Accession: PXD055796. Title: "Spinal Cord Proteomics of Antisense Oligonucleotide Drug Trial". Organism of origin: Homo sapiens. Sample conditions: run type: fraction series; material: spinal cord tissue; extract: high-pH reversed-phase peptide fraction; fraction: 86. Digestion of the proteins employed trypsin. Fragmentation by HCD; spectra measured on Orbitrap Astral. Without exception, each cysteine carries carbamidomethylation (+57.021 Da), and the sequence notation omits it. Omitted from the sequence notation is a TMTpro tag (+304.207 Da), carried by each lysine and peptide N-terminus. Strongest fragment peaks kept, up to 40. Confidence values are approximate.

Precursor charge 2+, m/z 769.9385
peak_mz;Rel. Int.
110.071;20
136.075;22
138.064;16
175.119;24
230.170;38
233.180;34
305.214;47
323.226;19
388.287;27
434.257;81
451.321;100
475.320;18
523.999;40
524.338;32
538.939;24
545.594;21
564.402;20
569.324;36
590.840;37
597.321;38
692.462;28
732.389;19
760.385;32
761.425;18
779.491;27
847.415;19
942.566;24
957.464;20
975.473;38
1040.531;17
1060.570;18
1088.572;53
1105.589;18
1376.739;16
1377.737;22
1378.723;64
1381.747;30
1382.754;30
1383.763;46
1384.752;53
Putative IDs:
#1 EYYSQLK (confident, 99%)
Mass error: -0.8 ppm
Bond coverage: 6 of 6
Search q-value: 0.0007
Source protein: 4-trimethylaminobutyraldehyde dehydrogenase (ALDH9A1, P49189)
Organism: Homo sapiens
Stretches of unproven order: none
Ions assigned: 136.075: immonium Y, 305.214: intact tag, 434.257: b1, 451.321: y1, 564.402: y2, 569.324: a2, 597.321: b2, 692.462: y3, 732.389: a3, 760.385: b3, 761.425: parent-NH3^2+, 779.491: y4, 847.415: b4, 942.566: y5, 957.464: b5-H2O, 975.473: b5, 1088.572: b6